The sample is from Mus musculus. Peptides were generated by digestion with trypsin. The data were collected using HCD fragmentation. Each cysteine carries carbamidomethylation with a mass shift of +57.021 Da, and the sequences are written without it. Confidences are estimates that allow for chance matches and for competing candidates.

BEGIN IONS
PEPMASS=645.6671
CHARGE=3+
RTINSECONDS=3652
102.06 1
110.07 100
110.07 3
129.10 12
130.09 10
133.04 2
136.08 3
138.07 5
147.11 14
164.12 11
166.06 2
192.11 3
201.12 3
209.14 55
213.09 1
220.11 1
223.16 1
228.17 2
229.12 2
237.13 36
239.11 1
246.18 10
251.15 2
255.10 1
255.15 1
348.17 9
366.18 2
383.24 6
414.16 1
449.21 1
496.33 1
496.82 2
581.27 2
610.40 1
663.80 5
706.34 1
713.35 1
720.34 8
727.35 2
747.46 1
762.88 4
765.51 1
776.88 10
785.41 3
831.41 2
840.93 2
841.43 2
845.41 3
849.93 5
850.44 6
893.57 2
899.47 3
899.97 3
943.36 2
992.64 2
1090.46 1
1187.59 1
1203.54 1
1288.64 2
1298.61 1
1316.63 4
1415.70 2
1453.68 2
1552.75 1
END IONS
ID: HVETNSCDVQRLLHVK [confident]
Mods: only the fixed ones
Error: +0.1 ppm
Backbone bonds with an ion: 12 of 15
From protein: Villin-1 (Vil1, Q62468)
Taxon: Mus musculus
Ions assigned: immonium H at 110.07, a2+ at 209.14, b2+ at 237.13, y1+ at 147.11, y1-H2O+ at 129.10, b13++ at 776.88, y2+ at 246.18, y1-NH3+ at 130.09, b3-H2O+ at 348.17, b12++ at 720.34, y3+ at 383.24, y14++ M+1 at 850.44, b11++ at 663.80, y14++ at 849.93, y15++ M+1 at 899.97, internal VE-CO at 201.12, b14++ at 845.41, y15++ at 899.47, y13++ at 785.41, internal VE at 229.12, b3+ at 366.18, y14-NH3++ at 841.43, y2-H2O+ at 228.17, b5+ at 581.27, immonium C(cam) at 133.04, b8+ at 943.36, internal LH at 251.15, y7+ at 893.57, y8+ at 992.64, y8++ at 496.82, y14-H2O++ at 840.93, internal LH-CO at 223.16, y6+ at 765.51, immonium E at 102.06, y4+ at 496.33, b13+ at 1552.75, b4-H2O+ at 449.21